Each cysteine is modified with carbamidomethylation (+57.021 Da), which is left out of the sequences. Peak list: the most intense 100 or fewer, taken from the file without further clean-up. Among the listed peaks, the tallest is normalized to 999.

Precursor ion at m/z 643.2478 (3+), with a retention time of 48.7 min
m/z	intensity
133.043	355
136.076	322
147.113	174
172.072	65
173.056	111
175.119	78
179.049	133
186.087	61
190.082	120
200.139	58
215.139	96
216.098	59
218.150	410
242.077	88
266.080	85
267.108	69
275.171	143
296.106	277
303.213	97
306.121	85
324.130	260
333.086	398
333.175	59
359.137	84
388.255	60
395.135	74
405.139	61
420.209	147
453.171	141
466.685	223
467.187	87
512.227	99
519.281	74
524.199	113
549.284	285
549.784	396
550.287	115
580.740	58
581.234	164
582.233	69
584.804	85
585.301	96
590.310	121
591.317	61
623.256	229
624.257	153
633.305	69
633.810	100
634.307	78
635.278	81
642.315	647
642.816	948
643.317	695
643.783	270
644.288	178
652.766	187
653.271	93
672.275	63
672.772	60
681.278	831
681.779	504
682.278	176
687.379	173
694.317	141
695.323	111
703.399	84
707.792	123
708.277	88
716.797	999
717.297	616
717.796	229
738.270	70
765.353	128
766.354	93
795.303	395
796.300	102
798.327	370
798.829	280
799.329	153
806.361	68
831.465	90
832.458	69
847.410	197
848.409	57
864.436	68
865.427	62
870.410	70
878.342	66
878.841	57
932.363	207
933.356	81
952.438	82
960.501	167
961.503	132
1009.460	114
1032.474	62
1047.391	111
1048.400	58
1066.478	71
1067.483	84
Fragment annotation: y1 +R = 175.119; y5 = 623.256; y7 +GD = 795.303; y8 +H = 932.363; y8²⁺ = 466.685; y9 +D = 1047.391; y9²⁺ = 524.199; y10²⁺ +L = 580.740; y12²⁺ +GS = 652.766; y13²⁺ +G = 681.278; y14²⁺ +A = 716.797; y15²⁺ +Y = 798.327; y16²⁺ +C = 878.342; b2 +GD = 173.056; b3 +C = 333.086; y13-H2O²⁺ = 672.275; y14-H2O²⁺ = 707.792; y14-NH3²⁺ = 708.277; internal-AGG = 186.087; imm(C(cam)) = 133.043; imm(Y) = 136.076; y8²⁺+i = 467.187; y5+i = 624.257; y12²⁺+i = 653.271; y13-H2O²⁺+i = 672.772; y13²⁺+i = 681.779; y13²⁺+2i = 682.278; y14²⁺+i = 717.297; y14²⁺+2i = 717.796; y7+i = 796.300; y15²⁺+i = 798.829; y15²⁺+2i = 799.329; y16²⁺+i = 878.841; y9+i = 1048.400
Ranking:
* GDCYAGGSLDHGDSSNCR (near certain)
Elemental formula: C73H110N26O32S2; Precursor error: -0.3 ppm; Bond coverage: 11 of 17; From protein: Uncharacterized protein (NEMVEDRAFT_v1g241995, A7S0I9); Organism: Nematostella vectensis; Observed mass: 1926.722 Da; Specificity: one end was not made by the enzyme; Order taken from the database: G1-D2, G7-S8, G12-D13, S14-C17

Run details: This sample is of Nematostella vectensis origin. Digestion of the proteins employed trypsin. Fragment spectra were generated by HCD and measured on Q Exactive.